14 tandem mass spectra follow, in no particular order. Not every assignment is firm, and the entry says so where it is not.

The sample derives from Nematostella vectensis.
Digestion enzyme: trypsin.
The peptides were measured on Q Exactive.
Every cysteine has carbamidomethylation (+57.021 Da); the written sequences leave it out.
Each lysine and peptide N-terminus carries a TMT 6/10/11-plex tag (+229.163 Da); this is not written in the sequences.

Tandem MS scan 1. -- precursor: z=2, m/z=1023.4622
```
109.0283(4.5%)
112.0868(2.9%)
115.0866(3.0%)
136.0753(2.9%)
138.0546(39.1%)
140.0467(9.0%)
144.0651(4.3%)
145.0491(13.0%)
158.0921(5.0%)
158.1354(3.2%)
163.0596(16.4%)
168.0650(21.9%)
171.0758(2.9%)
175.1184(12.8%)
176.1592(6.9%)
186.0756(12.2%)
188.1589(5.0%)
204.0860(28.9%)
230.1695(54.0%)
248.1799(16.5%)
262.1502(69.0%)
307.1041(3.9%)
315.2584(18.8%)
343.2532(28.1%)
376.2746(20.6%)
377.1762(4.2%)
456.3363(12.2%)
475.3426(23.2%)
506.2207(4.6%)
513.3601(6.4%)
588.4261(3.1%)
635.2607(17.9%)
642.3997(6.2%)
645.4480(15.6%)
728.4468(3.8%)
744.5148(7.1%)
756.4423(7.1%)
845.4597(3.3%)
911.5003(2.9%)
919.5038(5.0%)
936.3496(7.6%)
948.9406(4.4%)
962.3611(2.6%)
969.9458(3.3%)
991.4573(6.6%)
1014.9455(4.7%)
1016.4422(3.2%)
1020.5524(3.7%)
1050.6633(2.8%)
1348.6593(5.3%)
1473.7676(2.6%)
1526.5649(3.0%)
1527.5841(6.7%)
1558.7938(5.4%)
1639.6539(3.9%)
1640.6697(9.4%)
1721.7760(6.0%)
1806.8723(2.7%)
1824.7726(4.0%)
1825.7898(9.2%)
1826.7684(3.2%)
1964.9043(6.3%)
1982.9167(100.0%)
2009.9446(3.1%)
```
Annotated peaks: {"y1 +R": 175.12, "y2 +S": 262.15, "y3 +D": 377.18, "y4 +E": 506.22, "y5 +E": 635.26, "b1 +I": 343.25, "b2 +L": 456.34, "b3 +G": 513.36, "b4 +E": 642.40, "b5 +N": 756.44, "b6 +Y": 919.50, "b7 +T": 1020.55, "y1-NH3": 158.09, "y8-CH4SO": 962.36, "a1": 315.26, "a5": 728.45, "p-CH4SO(2+)": 991.46, "p-NH3(2+)": 1014.95, "Imm-R-NH3": 112.09, "Imm-Y": 136.08, "tag ion": 230.17}
Rank 1: ILGENYTM[Oxidation]EDEEDSR (99%)
Bond coverage: 12 of 14
Taxon: Nematostella vectensis
Observed mass: 2044.910 Da
Stretches of unproven order: M8-D10

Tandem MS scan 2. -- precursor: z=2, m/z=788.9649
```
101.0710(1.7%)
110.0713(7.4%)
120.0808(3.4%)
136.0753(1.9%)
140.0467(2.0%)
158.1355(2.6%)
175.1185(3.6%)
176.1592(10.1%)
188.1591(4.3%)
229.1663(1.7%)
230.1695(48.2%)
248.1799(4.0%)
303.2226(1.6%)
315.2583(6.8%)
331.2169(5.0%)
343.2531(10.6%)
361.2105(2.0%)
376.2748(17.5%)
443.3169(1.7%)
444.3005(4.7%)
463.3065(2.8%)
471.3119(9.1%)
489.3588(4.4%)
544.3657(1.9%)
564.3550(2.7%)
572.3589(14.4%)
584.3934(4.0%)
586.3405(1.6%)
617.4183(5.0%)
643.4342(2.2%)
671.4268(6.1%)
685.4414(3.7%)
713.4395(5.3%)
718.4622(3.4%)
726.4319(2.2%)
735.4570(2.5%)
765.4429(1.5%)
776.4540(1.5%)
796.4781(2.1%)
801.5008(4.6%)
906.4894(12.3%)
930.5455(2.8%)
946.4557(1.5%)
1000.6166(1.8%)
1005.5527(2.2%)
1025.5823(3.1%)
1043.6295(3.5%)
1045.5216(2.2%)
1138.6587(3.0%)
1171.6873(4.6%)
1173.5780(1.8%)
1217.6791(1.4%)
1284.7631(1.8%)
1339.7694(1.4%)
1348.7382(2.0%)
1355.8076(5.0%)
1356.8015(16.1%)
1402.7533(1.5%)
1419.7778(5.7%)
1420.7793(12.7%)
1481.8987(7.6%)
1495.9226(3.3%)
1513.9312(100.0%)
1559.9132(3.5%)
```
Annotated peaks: {"y1 +K": 376.27, "y2 +S": 463.31, "y3 +T": 564.36, "y6 +PNM": 906.49, "y7 +V": 1005.55, "b1 +T": 331.22, "b2 +L": 444.30, "b3 +Q": 572.36, "b4 +V": 671.43, "a1": 303.22, "a3": 544.37, "a4": 643.43, "Imm-Q": 101.07, "tag ion": 230.17}
Rank 1: TLQVPNMTSK (85%)
Bond coverage: 7 of 9
Taxon: Nematostella vectensis
Observed mass: 1575.915 Da
Stretches of unproven order: P5-M7

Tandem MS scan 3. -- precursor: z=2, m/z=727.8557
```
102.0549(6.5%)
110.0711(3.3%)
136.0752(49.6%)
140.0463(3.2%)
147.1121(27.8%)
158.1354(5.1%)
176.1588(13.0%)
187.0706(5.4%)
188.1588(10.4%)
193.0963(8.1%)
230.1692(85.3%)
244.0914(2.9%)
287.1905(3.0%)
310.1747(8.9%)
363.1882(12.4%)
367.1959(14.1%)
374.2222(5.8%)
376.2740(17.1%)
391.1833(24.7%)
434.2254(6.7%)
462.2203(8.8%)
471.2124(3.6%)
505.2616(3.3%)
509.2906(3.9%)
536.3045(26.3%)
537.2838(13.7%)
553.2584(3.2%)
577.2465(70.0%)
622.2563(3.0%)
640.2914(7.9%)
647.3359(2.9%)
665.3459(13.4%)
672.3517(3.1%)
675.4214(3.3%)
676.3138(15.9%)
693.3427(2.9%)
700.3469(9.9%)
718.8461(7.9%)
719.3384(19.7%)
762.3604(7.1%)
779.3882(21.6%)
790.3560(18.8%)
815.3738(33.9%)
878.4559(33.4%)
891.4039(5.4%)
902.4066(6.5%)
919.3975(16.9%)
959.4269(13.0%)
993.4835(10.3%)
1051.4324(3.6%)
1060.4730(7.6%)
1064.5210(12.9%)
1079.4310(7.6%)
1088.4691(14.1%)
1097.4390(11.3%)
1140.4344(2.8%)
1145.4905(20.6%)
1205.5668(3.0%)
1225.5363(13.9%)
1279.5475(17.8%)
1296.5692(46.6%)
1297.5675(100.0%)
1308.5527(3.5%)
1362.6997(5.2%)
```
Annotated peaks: -
Rank 1: no reliable match
Observed mass: 1453.697 Da

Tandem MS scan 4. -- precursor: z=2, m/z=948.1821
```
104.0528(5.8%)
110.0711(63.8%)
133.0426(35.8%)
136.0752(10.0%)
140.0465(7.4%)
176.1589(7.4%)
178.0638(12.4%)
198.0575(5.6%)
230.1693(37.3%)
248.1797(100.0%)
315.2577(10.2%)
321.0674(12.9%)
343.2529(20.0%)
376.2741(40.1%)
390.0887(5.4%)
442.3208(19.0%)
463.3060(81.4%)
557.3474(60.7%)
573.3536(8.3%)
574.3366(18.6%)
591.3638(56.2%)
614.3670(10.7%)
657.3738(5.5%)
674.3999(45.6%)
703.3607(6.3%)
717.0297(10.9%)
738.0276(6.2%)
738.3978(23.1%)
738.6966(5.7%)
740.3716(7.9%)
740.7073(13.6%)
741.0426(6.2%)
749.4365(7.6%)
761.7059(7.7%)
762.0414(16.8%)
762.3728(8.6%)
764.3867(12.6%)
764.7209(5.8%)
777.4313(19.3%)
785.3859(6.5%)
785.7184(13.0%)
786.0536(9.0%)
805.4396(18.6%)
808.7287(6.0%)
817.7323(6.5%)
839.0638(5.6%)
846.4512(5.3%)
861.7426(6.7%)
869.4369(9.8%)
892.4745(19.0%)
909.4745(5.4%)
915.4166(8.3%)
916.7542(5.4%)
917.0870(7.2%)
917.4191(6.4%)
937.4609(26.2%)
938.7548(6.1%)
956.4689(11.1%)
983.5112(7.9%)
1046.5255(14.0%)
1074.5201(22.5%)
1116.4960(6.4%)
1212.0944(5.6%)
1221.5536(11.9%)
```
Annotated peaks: -
Rank 1: none found
Observed mass: 1894.350 Da

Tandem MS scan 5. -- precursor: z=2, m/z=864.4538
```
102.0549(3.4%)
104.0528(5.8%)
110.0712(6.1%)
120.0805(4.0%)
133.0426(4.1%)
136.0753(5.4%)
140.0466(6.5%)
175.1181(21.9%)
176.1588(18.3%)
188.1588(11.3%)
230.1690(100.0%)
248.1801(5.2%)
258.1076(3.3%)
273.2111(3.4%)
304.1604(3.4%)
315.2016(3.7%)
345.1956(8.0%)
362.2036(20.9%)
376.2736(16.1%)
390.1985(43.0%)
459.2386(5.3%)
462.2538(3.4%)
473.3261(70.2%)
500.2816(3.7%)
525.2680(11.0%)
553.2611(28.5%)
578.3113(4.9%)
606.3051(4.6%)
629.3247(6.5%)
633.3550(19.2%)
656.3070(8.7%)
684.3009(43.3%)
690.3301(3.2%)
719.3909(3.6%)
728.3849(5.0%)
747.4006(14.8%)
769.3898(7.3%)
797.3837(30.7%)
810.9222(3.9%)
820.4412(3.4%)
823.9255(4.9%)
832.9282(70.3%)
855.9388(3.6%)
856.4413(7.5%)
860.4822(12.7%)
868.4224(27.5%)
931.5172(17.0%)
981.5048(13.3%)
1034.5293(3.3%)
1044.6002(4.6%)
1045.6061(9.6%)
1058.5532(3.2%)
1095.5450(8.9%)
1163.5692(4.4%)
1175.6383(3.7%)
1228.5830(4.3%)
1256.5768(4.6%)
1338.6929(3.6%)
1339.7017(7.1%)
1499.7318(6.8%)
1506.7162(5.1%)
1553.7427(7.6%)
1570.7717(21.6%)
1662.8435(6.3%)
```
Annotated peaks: -
Rank 1: no reliable match
Observed mass: 1726.893 Da

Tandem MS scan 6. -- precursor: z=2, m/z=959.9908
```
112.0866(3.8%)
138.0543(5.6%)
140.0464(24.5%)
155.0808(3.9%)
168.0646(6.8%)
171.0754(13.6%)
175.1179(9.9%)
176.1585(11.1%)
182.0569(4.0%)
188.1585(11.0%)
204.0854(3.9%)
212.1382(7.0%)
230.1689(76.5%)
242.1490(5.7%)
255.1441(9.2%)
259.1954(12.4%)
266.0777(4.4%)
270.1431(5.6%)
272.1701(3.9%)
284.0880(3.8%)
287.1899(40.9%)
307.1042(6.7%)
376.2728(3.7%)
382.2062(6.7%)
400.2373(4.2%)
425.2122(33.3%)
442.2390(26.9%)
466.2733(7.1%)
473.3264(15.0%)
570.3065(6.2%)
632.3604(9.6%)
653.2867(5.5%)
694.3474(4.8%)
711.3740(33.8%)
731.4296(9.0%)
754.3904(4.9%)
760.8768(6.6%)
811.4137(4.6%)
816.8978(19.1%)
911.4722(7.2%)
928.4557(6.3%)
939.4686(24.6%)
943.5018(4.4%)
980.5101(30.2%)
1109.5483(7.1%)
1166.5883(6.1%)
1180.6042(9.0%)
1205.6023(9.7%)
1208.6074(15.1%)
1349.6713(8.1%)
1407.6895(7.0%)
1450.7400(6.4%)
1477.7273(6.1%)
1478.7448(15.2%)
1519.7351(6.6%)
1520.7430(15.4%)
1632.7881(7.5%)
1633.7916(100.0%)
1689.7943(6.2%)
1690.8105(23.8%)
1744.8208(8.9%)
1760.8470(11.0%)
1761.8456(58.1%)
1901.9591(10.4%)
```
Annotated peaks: -
Rank 1: no confident match
Observed mass: 1917.967 Da

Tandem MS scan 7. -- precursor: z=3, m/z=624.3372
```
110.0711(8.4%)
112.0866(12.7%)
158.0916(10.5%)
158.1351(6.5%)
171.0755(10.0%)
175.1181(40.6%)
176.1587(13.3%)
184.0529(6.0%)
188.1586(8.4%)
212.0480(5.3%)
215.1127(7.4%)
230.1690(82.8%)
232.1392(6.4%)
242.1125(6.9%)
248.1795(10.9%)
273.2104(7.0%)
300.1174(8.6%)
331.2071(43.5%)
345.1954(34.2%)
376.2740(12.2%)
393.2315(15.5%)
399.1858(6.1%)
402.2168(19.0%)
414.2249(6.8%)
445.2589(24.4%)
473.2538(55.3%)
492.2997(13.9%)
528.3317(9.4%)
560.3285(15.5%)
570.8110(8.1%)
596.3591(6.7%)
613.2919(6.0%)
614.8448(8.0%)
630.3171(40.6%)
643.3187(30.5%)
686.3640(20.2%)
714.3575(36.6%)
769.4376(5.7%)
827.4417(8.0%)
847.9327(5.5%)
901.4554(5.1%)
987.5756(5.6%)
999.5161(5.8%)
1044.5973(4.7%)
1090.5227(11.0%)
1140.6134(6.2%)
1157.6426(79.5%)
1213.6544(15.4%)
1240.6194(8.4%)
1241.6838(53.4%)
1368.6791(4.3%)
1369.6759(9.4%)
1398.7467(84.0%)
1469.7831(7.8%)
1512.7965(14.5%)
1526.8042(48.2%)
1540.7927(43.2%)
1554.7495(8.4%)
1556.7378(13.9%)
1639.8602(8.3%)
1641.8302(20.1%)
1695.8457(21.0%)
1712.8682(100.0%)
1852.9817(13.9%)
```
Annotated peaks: -
Rank 1: no reliable match
Observed mass: 1869.990 Da

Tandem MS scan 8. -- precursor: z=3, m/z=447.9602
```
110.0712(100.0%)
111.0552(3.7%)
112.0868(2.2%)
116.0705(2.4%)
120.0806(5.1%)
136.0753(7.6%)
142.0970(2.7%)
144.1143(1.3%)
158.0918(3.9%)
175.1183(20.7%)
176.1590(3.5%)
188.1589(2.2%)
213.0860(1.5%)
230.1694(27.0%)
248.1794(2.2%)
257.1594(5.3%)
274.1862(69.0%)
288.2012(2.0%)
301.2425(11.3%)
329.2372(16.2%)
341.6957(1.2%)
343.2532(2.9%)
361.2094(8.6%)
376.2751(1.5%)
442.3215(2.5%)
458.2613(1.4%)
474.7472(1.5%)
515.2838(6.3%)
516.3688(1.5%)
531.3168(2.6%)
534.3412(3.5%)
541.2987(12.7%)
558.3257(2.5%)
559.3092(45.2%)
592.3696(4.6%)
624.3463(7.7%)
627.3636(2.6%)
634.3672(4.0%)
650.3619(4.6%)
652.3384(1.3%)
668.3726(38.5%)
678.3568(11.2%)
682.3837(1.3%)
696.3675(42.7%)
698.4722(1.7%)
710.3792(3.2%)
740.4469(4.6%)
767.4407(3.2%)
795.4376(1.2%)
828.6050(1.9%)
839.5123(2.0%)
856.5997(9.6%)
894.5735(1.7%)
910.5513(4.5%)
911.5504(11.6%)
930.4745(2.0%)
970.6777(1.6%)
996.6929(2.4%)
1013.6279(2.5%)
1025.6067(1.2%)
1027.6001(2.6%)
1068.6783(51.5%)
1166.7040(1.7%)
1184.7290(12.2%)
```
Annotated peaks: {"y1 +R": 175.12, "y2 +V": 274.19, "y7": 1013.63, "b1 +V": 329.24, "b2 +L": 442.32, "b4 +GK": 856.60, "b6 +PD": 1068.68, "y1-NH3": 158.09, "y2-NH3": 257.16, "a1": 301.24, "a4": 828.61, "internal GKPD": 627.36, "Imm-R-NH3": 112.09, "tag ion": 230.17}
Rank 1: VLGKPDVR (65%)
Observed mass: 1340.859 Da

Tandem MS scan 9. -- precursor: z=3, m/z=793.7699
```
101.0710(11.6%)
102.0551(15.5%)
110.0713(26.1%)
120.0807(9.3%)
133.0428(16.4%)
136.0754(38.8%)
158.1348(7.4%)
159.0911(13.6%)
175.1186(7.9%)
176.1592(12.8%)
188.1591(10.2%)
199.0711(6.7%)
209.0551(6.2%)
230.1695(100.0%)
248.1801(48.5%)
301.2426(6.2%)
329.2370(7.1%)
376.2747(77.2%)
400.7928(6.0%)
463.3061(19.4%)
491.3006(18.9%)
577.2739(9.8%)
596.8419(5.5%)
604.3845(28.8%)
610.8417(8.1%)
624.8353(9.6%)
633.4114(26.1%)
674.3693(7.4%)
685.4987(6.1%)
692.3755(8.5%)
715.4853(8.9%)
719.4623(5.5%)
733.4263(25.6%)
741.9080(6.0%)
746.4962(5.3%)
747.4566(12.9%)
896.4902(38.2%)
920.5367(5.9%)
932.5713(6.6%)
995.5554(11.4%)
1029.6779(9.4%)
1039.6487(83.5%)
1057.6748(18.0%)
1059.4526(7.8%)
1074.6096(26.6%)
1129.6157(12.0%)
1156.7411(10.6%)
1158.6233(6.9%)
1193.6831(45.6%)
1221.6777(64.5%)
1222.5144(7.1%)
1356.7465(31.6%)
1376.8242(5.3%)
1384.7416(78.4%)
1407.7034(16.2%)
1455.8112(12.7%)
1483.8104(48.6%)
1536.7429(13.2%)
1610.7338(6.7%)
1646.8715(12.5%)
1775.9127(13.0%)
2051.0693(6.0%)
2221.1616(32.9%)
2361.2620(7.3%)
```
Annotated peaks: {"y1 +K": 376.27, "y2 +D": 491.30, "y3 +L": 604.38, "y4 +E": 733.43, "y5 +Y": 896.49, "y6 +V": 995.56, "y7 +Y": 1158.62, "y13": 2051.07, "b1 +V": 329.24, "b6": 1074.61, "b7 +F": 1221.68, "b8 +Y": 1384.74, "b9 +V": 1483.81, "b10 +Y": 1646.87, "b11 +E": 1775.91, "a1": 301.24, "a7": 1193.68, "a8": 1356.75, "a9": 1455.81, "Imm-E": 102.06, "Imm-F": 120.08, "Imm-C(cam)": 133.04, "Imm-Y": 136.08, "tag ion": 230.17}
Rank 1: VKNCGGFYVYELDK (99%)
Bond coverage: 9 of 13
Observed mass: 2378.288 Da
Stretches of unproven order: K2-G6

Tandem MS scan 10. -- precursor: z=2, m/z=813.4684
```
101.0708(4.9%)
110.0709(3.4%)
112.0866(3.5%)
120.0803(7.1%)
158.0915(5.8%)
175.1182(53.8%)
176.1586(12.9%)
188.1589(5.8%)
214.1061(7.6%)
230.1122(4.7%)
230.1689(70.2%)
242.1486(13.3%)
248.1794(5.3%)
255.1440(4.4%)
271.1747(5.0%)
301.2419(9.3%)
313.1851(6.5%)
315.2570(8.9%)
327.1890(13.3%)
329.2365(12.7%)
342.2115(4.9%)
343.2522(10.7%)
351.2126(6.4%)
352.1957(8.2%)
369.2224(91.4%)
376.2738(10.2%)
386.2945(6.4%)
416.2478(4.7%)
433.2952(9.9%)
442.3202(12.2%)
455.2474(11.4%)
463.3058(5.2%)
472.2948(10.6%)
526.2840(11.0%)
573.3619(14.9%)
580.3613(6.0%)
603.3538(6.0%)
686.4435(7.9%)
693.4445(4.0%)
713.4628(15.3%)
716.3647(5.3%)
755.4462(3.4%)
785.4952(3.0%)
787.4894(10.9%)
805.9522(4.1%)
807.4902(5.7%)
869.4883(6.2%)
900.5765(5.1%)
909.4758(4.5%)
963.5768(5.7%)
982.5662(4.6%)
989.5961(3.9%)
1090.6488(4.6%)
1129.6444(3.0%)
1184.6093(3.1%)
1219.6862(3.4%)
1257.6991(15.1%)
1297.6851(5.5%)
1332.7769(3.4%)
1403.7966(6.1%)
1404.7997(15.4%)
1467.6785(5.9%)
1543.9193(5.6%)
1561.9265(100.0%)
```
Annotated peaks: {"y1 +R": 175.12, "y3 +PP": 369.22, "y10": 1184.61, "y11 +L": 1297.69, "b1 +V": 329.24, "b2 +L": 442.32, "b3 +M": 573.36, "b4 +L": 686.44, "b5 +T": 787.49, "b6 +L": 900.58, "b9 +QND": 1257.70, "y1-NH3": 158.09, "y2-NH3": 255.14, "y3-H2O": 351.21, "y3-NH3": 352.20, "a1": 301.24, "Imm-Q": 101.07, "Imm-R-NH3": 112.09, "tag ion": 230.17}
Rank 1: VLMLTLQNDPPR (90%)
Bond coverage: 8 of 11
Taxon: Nematostella vectensis
Observed mass: 1624.922 Da
Stretches of unproven order: Q7-D9

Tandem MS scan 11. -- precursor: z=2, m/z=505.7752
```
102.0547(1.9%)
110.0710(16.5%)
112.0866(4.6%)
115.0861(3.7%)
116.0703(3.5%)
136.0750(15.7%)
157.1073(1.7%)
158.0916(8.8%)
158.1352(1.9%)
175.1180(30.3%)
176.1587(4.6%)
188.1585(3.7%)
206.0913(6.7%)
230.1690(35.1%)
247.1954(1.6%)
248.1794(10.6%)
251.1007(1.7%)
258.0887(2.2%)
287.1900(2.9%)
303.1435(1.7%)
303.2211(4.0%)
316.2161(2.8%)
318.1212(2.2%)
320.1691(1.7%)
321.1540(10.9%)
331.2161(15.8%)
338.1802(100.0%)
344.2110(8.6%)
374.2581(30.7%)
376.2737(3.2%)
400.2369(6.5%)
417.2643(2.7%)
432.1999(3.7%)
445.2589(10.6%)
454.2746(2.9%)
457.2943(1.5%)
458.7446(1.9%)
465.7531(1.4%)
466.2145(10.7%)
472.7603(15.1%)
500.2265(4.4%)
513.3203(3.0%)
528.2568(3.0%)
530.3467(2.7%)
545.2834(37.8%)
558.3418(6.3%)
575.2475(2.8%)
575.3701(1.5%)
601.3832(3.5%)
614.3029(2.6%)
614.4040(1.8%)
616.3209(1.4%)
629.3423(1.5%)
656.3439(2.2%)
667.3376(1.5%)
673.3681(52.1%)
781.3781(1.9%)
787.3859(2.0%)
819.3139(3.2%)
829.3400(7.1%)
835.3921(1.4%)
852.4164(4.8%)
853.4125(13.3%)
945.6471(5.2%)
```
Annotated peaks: -
Rank 1: unidentified
Observed mass: 1009.536 Da

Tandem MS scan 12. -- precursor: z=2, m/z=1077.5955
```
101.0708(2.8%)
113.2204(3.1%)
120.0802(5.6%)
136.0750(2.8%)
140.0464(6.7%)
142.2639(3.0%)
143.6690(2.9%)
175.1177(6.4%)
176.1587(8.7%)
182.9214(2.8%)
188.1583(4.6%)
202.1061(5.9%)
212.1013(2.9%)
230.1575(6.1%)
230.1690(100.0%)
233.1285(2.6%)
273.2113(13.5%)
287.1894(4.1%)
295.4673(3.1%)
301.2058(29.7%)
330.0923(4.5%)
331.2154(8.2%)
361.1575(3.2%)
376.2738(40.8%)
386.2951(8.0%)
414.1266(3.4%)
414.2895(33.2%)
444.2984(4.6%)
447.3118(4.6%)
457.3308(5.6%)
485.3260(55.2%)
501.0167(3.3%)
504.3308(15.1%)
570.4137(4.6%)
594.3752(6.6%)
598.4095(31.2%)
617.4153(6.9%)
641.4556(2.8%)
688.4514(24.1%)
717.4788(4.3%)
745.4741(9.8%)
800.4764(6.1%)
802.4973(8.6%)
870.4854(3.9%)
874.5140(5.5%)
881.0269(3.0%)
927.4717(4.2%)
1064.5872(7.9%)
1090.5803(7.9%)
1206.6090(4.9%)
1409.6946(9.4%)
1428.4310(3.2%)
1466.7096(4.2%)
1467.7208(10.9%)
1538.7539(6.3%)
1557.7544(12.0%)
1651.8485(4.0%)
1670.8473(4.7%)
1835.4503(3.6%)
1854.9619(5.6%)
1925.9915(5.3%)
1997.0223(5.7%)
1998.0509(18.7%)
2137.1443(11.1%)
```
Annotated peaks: {"y1 +K": 376.27, "y2 +Q": 504.33, "y3 +L": 617.42, "y4 +A": 688.45, "y6 +AD": 874.51, "y8 +SE": 1090.58, "y11 +GFD": 1409.69, "b1 +A": 301.21, "b2 +L": 414.29, "b3 +A": 485.33, "b4 +L": 598.41, "b5 +F": 745.47, "b6 +G": 802.50, "b8 +FD": 1064.59, "y12-H2O": 1538.75, "y13-H2O": 1651.85, "a1": 273.21, "a2": 386.30, "a3": 457.33, "a4": 570.41, "a5": 717.48, "Imm-Q": 101.07, "Imm-F": 120.08, "tag ion": 230.17}
Rank 1: ALALFGFDSEADALQK (99%)
Bond coverage: 12 of 15
Taxon: Nematostella vectensis
Observed mass: 2153.176 Da
Stretches of unproven order: F7-D8, S9-E10, A11-D12

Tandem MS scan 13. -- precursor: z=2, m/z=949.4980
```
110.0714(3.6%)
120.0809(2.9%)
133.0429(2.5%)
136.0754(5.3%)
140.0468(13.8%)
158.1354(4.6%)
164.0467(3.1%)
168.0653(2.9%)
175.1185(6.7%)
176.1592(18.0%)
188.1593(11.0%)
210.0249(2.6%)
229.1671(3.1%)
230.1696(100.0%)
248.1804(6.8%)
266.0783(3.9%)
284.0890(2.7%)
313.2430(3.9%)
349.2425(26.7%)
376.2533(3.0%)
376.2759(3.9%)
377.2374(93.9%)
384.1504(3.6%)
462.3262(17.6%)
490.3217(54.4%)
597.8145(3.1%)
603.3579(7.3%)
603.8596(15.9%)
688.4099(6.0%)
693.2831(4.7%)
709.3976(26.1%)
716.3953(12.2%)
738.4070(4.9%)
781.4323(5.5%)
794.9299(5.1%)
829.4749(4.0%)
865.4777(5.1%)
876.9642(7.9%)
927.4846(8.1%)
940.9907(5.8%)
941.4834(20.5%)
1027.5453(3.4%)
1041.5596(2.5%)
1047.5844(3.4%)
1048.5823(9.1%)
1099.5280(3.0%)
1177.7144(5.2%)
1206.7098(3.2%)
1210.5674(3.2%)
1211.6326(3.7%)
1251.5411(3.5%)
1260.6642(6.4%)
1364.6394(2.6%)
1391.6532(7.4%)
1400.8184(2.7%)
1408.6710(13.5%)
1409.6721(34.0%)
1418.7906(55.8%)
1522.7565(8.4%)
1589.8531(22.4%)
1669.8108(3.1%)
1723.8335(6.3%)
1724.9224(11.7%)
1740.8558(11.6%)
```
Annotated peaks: -
Rank 1: none found
Observed mass: 1896.981 Da

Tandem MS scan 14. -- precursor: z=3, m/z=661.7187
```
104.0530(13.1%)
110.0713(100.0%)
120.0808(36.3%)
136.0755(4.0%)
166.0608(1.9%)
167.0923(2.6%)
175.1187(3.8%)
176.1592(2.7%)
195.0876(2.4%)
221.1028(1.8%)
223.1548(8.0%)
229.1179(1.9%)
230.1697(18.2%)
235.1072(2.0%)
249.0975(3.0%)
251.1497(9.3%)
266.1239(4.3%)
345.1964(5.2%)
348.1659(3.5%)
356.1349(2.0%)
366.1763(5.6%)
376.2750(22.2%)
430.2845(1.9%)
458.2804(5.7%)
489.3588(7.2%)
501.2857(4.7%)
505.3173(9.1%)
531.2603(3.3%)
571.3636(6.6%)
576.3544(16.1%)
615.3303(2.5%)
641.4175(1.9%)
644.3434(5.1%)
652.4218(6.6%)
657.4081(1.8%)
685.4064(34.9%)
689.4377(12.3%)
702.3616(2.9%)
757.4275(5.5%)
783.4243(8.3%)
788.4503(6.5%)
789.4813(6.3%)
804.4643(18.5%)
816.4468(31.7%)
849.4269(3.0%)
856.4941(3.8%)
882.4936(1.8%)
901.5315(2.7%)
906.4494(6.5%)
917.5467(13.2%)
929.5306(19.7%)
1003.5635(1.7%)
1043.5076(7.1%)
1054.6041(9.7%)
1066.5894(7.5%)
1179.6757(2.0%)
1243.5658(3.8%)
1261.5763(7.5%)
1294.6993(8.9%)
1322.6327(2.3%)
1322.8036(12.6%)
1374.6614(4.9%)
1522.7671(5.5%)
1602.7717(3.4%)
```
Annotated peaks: {"y1 +K": 376.28, "y2 +E": 505.32, "y3 +A": 576.35, "y4 +I": 689.44, "y5 +D": 804.46, "y6 +L": 917.55, "y7 +H": 1054.60, "b1 +D": 345.20, "b2 +I": 458.28, "b3 +L": 571.36, "b4 +N": 685.41, "b5 +M": 816.45, "b6 +I": 929.53, "b7 +H": 1066.59, "b8 +L": 1179.68, "b9 +D": 1294.70, "a2": 430.28, "a4": 657.41, "a5": 788.45, "a6": 901.53, "internal IH-CO": 223.15, "internal LD": 229.12, "internal IH": 251.15, "internal HLD": 366.18, "Imm-M": 104.05, "Imm-H": 110.07, "tag ion": 230.17}
Rank 1: DILNMIHLDIAEK (99%)
Bond coverage: 12 of 12
Taxon: Nematostella vectensis
Observed mass: 1982.134 Da
Stretches of unproven order: none